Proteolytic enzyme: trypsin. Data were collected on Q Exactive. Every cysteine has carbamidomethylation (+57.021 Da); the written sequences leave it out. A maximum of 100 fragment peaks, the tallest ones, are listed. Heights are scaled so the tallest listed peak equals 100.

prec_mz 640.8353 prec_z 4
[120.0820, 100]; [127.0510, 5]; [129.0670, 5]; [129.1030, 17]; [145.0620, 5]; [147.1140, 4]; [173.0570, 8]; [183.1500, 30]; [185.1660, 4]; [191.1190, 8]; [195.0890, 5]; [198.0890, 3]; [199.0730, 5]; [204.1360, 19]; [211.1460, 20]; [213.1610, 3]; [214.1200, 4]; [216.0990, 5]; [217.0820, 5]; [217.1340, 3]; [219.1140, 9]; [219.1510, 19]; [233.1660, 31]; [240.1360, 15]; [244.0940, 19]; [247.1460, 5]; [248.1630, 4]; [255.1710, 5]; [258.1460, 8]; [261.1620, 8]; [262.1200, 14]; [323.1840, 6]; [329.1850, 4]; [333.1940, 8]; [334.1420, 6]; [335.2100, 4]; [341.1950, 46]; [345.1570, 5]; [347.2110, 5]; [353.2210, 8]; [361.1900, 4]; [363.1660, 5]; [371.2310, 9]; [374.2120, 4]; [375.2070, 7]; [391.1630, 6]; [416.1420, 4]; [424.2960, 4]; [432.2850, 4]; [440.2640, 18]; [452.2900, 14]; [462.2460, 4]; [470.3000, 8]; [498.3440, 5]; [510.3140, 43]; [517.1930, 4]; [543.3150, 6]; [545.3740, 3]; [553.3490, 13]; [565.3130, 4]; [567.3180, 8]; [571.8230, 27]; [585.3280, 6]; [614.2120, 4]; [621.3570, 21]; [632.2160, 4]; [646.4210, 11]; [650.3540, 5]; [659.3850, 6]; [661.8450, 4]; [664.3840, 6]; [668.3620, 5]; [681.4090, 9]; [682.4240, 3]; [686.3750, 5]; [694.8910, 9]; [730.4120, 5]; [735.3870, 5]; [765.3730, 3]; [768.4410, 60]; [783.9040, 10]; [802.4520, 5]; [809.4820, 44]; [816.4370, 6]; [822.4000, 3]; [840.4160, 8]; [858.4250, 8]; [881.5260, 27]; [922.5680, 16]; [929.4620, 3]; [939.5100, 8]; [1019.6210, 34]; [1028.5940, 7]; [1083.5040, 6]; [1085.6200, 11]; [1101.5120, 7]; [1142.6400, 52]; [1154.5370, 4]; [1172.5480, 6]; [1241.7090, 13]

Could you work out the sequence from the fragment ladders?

The uncharged mass of the precursor at m/z 640.8353 (4+) is 2559.312 Da.

y ions: C-terminus first, starting mass water plus a proton (19.018):
y1 147.1140: +128.0962 = K
y2 204.1360: +57.0220 = G
y3 341.1950: +137.0590 = H
y4 440.2640: +99.0690 = V
y5 553.3490: +113.0850 = L/I
y6 681.4090: +128.0600 = Q
y7 768.4410: +87.0320 = S
y8 881.5260: +113.0850 = L/I
y9 1028.5940: +147.0680 = F
y10 1085.6200: +57.0260 = G
y11 1142.6400: +57.0200 = G
y12 1241.7090: +99.0690 = V
From the final y ion to the whole peptide (MH+): 1318.61 = an open gap

b-ion series, N-terminus onward, starting at 1.007 (a proton):
b2 258.1460: +257.1387 = a gap (could be E + K, or R + T, in either order)
b3 371.2310: +113.0850 = L/I
b4 470.3000: +99.0690 = V
b5 585.3280: +115.0280 = D
b6 686.3750: +101.0470 = T
b8 858.4250: +172.0500 = a gap (could be D + G, in either order)
b9 929.4620: +71.0370 = A
b11 1101.5120: +172.0500 = a gap (could be D + G, in either order)
b12 1172.5480: +71.0360 = A

From b 1172.5480, y 1241.7090 and the neutral mass: 147.07 = F

The steps fix <gap 257.1387>LVDT<gap 172.0500>A<gap 172.0500>AFVGGFLSQLVHGK, where a mass stands for residues that they leave open. Mass does not tell L from I, so L stands for either.

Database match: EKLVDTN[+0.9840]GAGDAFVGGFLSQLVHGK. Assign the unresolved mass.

The gap of 257.1387 is EK, calculated 257.138.
The gap of 172.0500 is N[+0.9840]G, calculated 172.048.
The gap of 172.0500 is GD, calculated 172.048.
Total: 2559.297 Da calculated, 2559.312 Da from the precursor.

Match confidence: probable, 95%
Identified fragments: 120.0820 [immonium F]; 129.0670 [internal-GA]; 129.1030 [y1-H2O+]; 145.0620 [internal-N[+0.9840]G-CO]; 147.1140 [y1+]; 173.0570 [internal-N[+0.9840]G]; 185.1660 [internal-LV-CO]; 191.1190 [internal-AF-CO]; 195.0890 [internal-HG]; 198.0890 [internal-SQ-H2O]; 199.0730 [internal-DT-H2O]; 204.1360 [y2+]; 213.1610 [internal-LV]; 214.1200 [internal-VGG]; 216.0990 [internal-SQ]; 217.0820 [internal-DT]; 219.1140 [internal-AF]; 219.1510 [internal-FV-CO]; 233.1660 [internal-FL-CO]; 240.1360 [b2-H2O+]; 244.0940 [internal-N[+0.9840]GA]; 247.1460 [internal-FV]; 258.1460 [b2+]; 261.1620 [internal-FL]; 262.1200 [internal-GGF]; 323.1840 [y3-H2O+]; 329.1850 [internal-LSQ]; 334.1420 [internal-DAF]; 341.1950 [y3+]; 353.2210 [b3-H2O+]; 361.1900 [internal-FVGG]; 371.2310 [b3+]; 375.2070 [internal-AFVG]; 391.1630 [internal-GDAF]; 440.2640 [y4+]; 452.2900 [b4-H2O+]; 470.3000 [b4+]; 543.3150 [y10++]; 553.3490 [y5+]; 567.3180 [b5-H2O+]; 571.8230 [y11++]; 585.3280 [b5+]; 621.3570 [y12++]; 664.3840 [y6-NH3+]; 668.3620 [b6-H2O+]; 681.4090 [y6+]; 686.3750 [b6+]; 694.8910 [y13++]; 730.4120 [y14++]; 768.4410 [y7+]; 816.4370 [y16++]; 858.4250 [b8+]; 881.5260 [y8+]; 929.4620 [b9+]; 1028.5940 [y9+]; 1083.5040 [b11-H2O+]; 1085.6200 [y10+]; 1101.5120 [b11+]; 1142.6400 [y11+]; 1154.5370 [b12-H2O+]; 1172.5480 [b12+]; 1241.7090 [y12+]